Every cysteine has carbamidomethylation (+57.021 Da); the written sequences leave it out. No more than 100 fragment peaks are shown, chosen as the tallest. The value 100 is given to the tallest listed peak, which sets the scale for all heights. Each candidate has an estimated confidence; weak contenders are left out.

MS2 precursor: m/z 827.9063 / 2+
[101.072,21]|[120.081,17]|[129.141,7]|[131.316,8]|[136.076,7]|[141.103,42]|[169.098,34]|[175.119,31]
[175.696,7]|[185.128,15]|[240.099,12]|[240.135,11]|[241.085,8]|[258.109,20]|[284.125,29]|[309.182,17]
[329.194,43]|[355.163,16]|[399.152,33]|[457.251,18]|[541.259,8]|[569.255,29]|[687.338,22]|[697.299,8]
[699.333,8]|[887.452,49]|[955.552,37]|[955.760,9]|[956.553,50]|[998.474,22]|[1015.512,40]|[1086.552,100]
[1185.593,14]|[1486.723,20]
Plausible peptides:
1. APADDVAQSLTEQPGR 0.99
Modifications: none
Chemical formula: C68H111N21O27
Monoisotopic mass: 1653.7958 Da
Mass error: +1.3 ppm
Explained intensity: 75%
Precursor neutral mass: 1653.798 Da
Peak assignments: y1 +R (175.119); y3 +PG (329.194); y4 +Q (457.251); y6 +TE (687.338); y8 +SL (887.452); y9 +Q (1015.512); y10 +A (1086.552); y14 (1486.723); b2 +AP (169.098); b3 +A (240.135); b4 +D (355.163); b6 +DV (569.255); y9-NH3 (998.474); y13-H2O^2+ (699.333); a2 (141.103); a6 (541.259); int EQ-H2O (240.099); int EQ (258.109); int PAD (284.125); int PADD (399.152); imm. Q (101.072)

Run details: Protease: trypsin. What were the spectra measured on? Orbitrap Fusion. Fragment m/z values are singly charged equivalents where a charge could be assigned, and as recorded otherwise.